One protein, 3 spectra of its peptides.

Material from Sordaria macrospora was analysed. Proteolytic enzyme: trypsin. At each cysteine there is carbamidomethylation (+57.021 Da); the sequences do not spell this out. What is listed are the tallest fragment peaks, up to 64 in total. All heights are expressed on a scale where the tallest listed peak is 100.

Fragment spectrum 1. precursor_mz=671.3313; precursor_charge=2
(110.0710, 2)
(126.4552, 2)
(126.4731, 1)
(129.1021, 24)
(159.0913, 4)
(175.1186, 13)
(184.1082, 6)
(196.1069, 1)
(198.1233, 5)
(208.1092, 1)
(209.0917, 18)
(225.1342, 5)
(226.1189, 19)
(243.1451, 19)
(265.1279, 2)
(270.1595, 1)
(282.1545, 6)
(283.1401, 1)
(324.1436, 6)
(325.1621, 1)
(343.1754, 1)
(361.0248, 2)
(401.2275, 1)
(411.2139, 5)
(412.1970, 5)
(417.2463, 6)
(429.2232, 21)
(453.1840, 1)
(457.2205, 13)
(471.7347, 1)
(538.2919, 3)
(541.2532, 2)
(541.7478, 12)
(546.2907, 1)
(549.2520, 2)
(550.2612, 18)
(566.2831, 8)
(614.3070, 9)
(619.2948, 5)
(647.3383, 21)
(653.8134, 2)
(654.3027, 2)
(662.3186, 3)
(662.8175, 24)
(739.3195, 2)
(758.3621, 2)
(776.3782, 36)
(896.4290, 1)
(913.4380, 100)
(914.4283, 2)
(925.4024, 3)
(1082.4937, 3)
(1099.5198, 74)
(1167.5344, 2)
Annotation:
- 175.1186: y1
- 417.2463: y3
- 546.2907: y4
- 647.3383: y5
- 776.3782: y6
- 913.4380: y7
- 457.2205: y7^2+
- 1099.5198: y8
- 550.2612: y8^2+
- 614.3070: y9^2+
- 243.1451: b2
- 429.2232: b3
- 566.2831: b4
- 925.4024: b7
- 1167.5344: b9
- 758.3621: y6-H2O
- 1082.4937: y8-NH3
- 541.2532: y8-H2O^2+
- 541.7478: y8-NH3^2+
- 225.1342: b2-H2O
- 226.1189: b2-NH3
- 411.2139: b3-H2O
- 412.1970: b3-NH3
- 549.2520: b4-NH3
- 401.2275: a3
- 538.2919: a4
- 662.3186: precursor-H2O^2+
- 662.8175: precursor-NH3^2+
- 324.1436: int(WH)
- 110.0710: Imm-H
- 159.0913: Imm-W
Interpretation: NKWHETELER (prob. 0.99)

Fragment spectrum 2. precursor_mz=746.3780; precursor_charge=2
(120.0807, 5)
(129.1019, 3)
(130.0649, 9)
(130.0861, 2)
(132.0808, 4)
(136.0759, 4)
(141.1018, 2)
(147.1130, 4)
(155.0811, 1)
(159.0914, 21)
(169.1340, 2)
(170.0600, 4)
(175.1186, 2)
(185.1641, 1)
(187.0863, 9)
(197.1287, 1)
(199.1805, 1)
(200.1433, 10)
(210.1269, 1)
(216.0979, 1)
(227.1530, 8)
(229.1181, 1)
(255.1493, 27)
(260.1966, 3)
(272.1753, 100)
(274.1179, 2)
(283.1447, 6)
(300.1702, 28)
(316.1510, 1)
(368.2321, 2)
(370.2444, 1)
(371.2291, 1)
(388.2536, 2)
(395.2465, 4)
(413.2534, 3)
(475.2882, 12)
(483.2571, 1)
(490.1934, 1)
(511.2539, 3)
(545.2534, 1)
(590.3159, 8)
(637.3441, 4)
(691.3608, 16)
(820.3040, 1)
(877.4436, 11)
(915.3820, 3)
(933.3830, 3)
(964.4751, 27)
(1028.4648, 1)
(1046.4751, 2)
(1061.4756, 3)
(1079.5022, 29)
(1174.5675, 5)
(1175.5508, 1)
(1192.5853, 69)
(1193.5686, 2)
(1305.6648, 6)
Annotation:
- 147.1130: y1
- 260.1966: y2
- 388.2536: y3
- 475.2882: y4
- 590.3159: y5
- 691.3608: y6
- 877.4436: y7
- 964.4751: y8
- 1079.5022: y9
- 1192.5853: y10
- 1305.6648: y11
- 300.1702: b2
- 413.2534: b3
- 129.1019: y1-H2O
- 130.0861: y1-NH3
- 370.2444: y3-H2O
- 371.2291: y3-NH3
- 1174.5675: y10-H2O
- 1175.5508: y10-NH3
- 395.2465: b3-H2O
- 272.1753: a2
- 216.0979: int(SQ)
- 229.1181: int(LD)
- 274.1179: int(SW)
- 316.1510: int(LDS)
- 490.1934: int(DSWT)
- 159.0914: Imm-W
Interpretation: WILDSWTDSQLK (prob. 0.99)

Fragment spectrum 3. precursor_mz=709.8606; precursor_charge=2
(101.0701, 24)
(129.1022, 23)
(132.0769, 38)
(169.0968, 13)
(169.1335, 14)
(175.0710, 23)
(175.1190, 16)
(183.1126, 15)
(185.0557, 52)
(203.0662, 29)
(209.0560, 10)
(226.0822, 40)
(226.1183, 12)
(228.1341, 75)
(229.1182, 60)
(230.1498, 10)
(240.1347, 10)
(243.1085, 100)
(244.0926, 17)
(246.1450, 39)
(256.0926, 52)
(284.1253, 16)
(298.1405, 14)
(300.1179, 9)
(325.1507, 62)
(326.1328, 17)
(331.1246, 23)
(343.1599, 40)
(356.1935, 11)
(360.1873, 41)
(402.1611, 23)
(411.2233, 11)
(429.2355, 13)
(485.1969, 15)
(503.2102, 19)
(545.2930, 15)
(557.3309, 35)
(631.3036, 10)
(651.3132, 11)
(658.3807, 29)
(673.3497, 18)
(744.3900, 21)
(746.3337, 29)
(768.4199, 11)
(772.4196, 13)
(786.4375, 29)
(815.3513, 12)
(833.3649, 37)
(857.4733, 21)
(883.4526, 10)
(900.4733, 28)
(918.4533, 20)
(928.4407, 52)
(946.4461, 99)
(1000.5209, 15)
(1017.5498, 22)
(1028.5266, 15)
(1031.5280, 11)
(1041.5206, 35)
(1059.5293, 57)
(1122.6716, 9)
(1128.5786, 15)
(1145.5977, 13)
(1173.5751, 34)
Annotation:
- 246.1450: y2
- 360.1873: y3
- 1017.5498: y9
- 203.0662: b2
- 331.1246: b4
- 402.1611: b5
- 503.2102: b6
- 631.3036: b7
- 746.3337: b8
- 833.3649: b9
- 946.4461: b10
- 1059.5293: b11
- 1173.5751: b12
- 651.3132: b13^2+
- 228.1341: y2-H2O
- 229.1182: y2-NH3
- 343.1599: y3-NH3
- 1000.5209: y9-NH3
- 1128.5786: y11-NH3
- 185.0557: b2-H2O
- 256.0926: b3-H2O
- 485.1969: b6-H2O
- 815.3513: b9-H2O
- 928.4407: b10-H2O
- 1041.5206: b11-H2O
- 175.0710: a2
- 918.4533: a10
- 230.1498: int(TK)
- 243.1085: int(NQ)
- 356.1935: int(INQ)
- 429.2355: int(DSLI)
- 101.0701: Imm-Q
Interpretation: DSAGATKDSLINQV (prob. 0.99)

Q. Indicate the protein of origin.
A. MSC1 protein (SMACR_07332, A0A8S8ZCX6).

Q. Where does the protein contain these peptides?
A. NKWHETELER (29-38), DSAGATKDSLINQV (93-106), WILDSWTDSQLK (127-138).

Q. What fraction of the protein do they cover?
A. 6% coverage, from 36 of 561 residues.